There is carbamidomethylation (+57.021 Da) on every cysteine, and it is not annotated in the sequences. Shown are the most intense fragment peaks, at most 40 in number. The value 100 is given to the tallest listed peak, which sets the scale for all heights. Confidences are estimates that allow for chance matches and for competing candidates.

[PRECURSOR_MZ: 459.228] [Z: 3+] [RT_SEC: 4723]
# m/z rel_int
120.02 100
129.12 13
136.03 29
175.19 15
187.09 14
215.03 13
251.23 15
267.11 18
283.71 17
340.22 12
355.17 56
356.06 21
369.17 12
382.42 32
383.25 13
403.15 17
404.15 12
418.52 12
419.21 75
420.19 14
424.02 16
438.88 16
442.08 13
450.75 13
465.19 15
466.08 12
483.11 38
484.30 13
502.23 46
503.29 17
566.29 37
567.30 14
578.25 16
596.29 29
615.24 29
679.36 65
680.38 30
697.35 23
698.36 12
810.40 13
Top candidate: HEDTLTLFPM(+15.99)R (prob. 0.99)
Chemical formula: C60H94N16O19S
Calculated mass: 1374.6602 Da
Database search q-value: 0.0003
Fragment matches: Imm-F (120.02), y1 (175.19), b2 (267.11), y4 2+ (283.71), y5 2+ or b6-H2O 2+ (340.22), y3 (419.21), y3 13C (420.19), b4-H2O (465.19), b4 (483.11), b4 13C (484.30), y4 (566.29), y4 13C (567.30), b5-H2O (578.25), b5 (596.29), y5 (679.36), y5 13C (680.38), b6 (697.35), b6 13C (698.36), b7 (810.40)

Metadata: Material from Homo sapiens was analysed. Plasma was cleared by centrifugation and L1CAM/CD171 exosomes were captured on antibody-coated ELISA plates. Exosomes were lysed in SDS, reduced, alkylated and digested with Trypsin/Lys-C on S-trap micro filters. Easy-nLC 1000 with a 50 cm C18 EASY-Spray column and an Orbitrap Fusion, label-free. Sample conditions: material: neuron-derived exosomes from blood plasma; extract: L1CAM immunocapture, S-trap tryptic digest. The digesting enzyme was trypsin. Fragmentation was carried out by HCD, with Orbitrap Fusion as the instrument. Expect fragment mass errors of up to 0.5 m/z.